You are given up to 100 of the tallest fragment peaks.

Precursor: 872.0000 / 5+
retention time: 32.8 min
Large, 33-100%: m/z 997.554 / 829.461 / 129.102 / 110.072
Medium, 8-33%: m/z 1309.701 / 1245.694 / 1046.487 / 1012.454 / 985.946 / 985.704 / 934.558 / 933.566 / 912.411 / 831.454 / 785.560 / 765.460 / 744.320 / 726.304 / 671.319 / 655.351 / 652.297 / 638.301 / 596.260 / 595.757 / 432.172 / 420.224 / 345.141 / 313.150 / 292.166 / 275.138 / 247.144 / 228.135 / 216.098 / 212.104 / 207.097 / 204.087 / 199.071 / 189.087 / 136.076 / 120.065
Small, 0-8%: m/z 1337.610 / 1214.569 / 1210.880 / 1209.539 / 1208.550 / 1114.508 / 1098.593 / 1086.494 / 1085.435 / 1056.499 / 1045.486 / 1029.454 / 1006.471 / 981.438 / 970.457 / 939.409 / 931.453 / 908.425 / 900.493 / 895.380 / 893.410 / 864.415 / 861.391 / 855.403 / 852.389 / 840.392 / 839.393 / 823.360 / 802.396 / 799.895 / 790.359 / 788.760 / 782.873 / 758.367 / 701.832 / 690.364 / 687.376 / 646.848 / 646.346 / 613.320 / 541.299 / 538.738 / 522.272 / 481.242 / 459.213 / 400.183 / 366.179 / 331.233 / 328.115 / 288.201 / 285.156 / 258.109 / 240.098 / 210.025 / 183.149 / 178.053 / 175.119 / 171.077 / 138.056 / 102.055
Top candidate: YKQESSESHNIVITEHEVAQDDHLTQQ[+0.9840]YNEDRNPIST
Confidence: 35%
Other candidates: YKQESSESHNIVITEHEVAQDDHLTQQYN[+0.9840]EDRNPIST (15%); YKQESSESHNIVITEHEVAQDDHLTQQYNEDRNPIST as its M+1 isotope (15%); YKQESSESHNIVITEHEVAQ[+0.9840]DDHLTQQYNEDRNPIST (15%); other (20%)
Precursor neutral mass: 4354.964 Da
Ion assignments under the best match: 102.055 (y1-H2O); 110.072 (immonium H); 120.065 (y1); 136.076 (immonium Y); 189.087 (y2-H2O); 207.097 (y2); 275.138 (b4++); 292.166 (b2); 345.141 (int(QES)); 366.179 (int(HEV)); 420.224 (b3); 432.172 (int(QESS)); 481.242 (int(ITEH)); 538.738 (b9++); 595.757 (b10++); 596.260 (y10-NH3++); 652.297 (b11++); 671.319 (b17+++); 687.376 (y6); 701.832 (b12++); 758.367 (b13++); 799.895 (b14-H2O++); 802.396 (y7); 839.393 (y36^5); 840.392 (y14++); 864.415 (b15-H2O++); 931.453 (y8); 939.409 (b8); 1006.471 (b17++); 1045.486 (y9); 1046.487 (y9 isotope); 1114.508 (y19-H2O++); 1208.550 (y10); 1337.610 (y11)

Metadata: The sample comes from Homo sapiens. Recorded for this sample: material: ejaculated spermatozoa. Spectra were acquired by HCD fragmentation.